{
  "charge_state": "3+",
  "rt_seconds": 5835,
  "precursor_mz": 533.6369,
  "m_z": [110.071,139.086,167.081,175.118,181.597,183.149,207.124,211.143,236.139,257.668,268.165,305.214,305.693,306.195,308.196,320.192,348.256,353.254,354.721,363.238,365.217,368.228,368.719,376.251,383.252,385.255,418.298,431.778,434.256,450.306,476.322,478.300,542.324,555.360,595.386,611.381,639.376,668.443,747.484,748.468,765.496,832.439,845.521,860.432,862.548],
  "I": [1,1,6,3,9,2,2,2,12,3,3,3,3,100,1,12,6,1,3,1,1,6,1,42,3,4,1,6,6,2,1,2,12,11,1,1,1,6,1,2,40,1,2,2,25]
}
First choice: (tmtpro)-APS(ph)PPPLGLPLR
Certainty: 99%
Mass error: -1.8 ppm
Matched intensity: 52%
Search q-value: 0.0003
Organism: Mus musculus
Matched peaks: y1 = 175.118, int PL-CO = 183.149, int PL = 211.143, int PLG = 268.165, cleaved tag = 305.214, int PPL = 308.196, a1 = 348.256, int PPLG = 365.217, y3-NH3 = 368.228, b1 = 376.251, y7++ = 383.252, y3 = 385.255, y8++ = 431.778, int PPLGL = 478.300, b3-H3PO4 = 542.324, y5 = 555.360, b4-H3PO4 = 639.376, y6 = 668.443, y7-NH3 = 748.468, y7 = 765.496, y8-NH3 = 845.521, y8 = 862.548

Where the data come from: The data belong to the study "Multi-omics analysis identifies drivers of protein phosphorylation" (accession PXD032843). The sample was prepared from Mus musculus. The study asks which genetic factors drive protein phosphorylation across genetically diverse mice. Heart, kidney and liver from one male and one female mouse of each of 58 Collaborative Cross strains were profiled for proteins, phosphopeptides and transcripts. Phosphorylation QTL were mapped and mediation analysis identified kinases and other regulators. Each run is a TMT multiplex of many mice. The sample: strain: Collaborative Cross strains (mixed in multiplex); material: heart; treatment: fasted 6 hours; extract: Fe-NTA phosphopeptide enrichment; multiplexed samples: male and female mice of 58 Collaborative Cross strains plus pooled reference. The digesting enzyme was trypsin. Dissociation method: HCD.